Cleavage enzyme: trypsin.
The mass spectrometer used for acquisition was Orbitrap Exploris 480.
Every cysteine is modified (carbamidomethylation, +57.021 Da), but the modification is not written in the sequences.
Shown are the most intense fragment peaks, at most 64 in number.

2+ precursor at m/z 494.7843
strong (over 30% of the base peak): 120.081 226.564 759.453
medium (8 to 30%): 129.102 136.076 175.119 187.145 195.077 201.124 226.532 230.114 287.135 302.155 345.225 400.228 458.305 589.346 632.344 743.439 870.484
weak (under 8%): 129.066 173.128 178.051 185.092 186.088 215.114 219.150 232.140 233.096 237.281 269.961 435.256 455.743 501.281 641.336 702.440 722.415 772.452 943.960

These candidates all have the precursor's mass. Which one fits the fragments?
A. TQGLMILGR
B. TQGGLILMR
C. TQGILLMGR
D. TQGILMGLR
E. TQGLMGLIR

It is A, TQGLMILGR. For the b and y ions, the match counts are 9 for A, 5 for B, 7 for C, 7 for D and 7 for E.

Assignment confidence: almost certain
Assignments: y7 (759.453), b2 (230.114), y5 (589.346), b3 (287.135), y1 (175.119), y3 (345.225), y4 (458.305), y8-NH3 (870.484), int(GLM) (302.155), y6 (702.440), y2 (232.140), y2-NH3 (215.114), int(QG) (186.088)